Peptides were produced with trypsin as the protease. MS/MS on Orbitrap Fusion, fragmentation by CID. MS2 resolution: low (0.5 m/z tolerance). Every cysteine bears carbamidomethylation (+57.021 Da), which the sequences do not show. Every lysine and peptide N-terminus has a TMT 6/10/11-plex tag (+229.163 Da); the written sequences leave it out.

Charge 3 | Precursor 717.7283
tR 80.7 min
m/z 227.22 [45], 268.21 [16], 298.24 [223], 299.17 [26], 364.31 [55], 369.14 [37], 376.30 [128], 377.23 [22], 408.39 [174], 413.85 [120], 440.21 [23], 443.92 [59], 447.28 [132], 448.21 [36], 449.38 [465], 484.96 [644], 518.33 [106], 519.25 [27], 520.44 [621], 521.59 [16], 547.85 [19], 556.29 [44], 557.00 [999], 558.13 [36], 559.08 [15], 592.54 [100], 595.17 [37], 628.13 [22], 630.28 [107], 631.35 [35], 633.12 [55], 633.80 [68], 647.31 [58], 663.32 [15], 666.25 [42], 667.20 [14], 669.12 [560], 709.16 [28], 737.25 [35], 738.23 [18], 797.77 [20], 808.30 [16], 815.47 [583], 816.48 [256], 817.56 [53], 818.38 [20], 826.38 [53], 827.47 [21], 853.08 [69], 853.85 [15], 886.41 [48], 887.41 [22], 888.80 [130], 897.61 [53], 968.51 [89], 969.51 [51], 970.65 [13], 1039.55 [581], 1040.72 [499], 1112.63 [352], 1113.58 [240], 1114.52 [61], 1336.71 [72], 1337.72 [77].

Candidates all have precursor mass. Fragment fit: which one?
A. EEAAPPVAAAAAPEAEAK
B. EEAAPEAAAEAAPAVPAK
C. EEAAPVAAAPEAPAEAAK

Candidate C. Per candidate, the matched b and y ions number 5 for A, 4 for B and 20 for C.

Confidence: very high, 99%
Interpreted peaks:
376.30,y1
377.23,y1 isotope
408.39,y6^2+
413.85,b6^2+
443.92,y7^2+
447.28,y2
448.21,y2 isotope
449.38,b7^2+
484.96,b8^2+
518.33,y3
519.25,y3 isotope
520.44,b9^2+
557.00,y9^2+
592.54,y10^2+
630.28,b4
631.35,b4 isotope
647.31,y4
669.12,b12^2+
815.47,y6
816.48,y6 isotope
826.38,b6
827.47,b6 isotope
853.08,b16^2+
886.41,y7
887.41,y7 isotope
888.80,b17^2+ or y17-17^2+
968.51,b8
969.51,b8 isotope
1039.55,b9
1112.63,y9
1113.58,y9 isotope
1336.71,b12